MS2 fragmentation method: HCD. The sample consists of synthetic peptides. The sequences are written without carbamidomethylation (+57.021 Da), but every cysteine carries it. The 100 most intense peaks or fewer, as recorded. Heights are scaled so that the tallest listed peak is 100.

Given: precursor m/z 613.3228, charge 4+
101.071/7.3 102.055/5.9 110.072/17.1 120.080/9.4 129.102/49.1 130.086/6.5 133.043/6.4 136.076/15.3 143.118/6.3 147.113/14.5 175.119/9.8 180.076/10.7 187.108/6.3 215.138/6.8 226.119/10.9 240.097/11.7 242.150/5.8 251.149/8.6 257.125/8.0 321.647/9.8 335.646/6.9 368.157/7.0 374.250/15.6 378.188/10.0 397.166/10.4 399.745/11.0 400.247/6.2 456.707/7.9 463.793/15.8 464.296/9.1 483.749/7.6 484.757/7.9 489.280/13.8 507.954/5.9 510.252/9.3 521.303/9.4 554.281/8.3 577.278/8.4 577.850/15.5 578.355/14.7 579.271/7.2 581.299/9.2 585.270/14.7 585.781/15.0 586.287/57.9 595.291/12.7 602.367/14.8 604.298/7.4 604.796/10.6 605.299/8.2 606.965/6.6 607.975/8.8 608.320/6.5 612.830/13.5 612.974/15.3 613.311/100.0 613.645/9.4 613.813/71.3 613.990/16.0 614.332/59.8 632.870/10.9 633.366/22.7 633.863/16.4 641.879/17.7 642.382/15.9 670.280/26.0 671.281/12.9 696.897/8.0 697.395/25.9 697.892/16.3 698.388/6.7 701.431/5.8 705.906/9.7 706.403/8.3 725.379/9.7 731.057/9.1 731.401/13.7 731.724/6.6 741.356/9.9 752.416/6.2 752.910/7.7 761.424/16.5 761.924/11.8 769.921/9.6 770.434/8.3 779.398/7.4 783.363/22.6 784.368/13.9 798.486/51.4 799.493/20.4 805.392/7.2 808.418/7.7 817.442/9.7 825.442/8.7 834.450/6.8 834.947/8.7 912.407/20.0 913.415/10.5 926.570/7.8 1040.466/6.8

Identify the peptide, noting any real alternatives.
VCHLCIEQQQLDKPVLDKAR, probability 0.99

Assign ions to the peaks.
101.071 imm Q; 102.055 imm E; 110.072 imm H; 133.043 imm C(cam); 175.119 y1; 242.150 int QL; 251.149 int HL; 257.125 int QQ; 335.646 b5^2; 374.250 y3; 397.166 b3; 399.745 y7^2; 400.247 y7^2 isotope; 456.707 b7^2; 463.793 y8^2; 464.296 y8^2 isotope; 489.280 y4; 510.252 b4; 521.303 y9^2; 577.850 y10^2; 578.355 y10^2 isotope; 602.367 y5; 632.870 y11-H2O^2; 633.366 y11-NH3^2; 633.863 y11-NH3^2 isotope; 641.879 y11^2; 642.382 y11^2 isotope; 670.280 b5; 671.281 b5 isotope; 696.897 y12-H2O^2; 697.395 y12-NH3^2; 697.892 y12-NH3^2 isotope; 698.388 y12-NH3^2 2nd isotope; 701.431 y6; 705.906 y12^2; 706.403 y12^2 isotope; 731.057 y18^3; 761.424 y13-NH3^2; 761.924 y13-NH3^2 isotope; 783.363 b6; 784.368 b6 isotope; 798.486 y7; 799.493 y7 isotope; 825.442 y14-H2O^2; 834.450 y14^2; 834.947 y14^2 isotope; 912.407 b7; 913.415 b7 isotope; 926.570 y8; 1040.466 b8

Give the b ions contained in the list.
b3, b4, b5, b6, b7 and b8.

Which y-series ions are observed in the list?
y1, y3, y4, y5, y6, y7, y8, y9, y10, y11, y12, y14 and y18.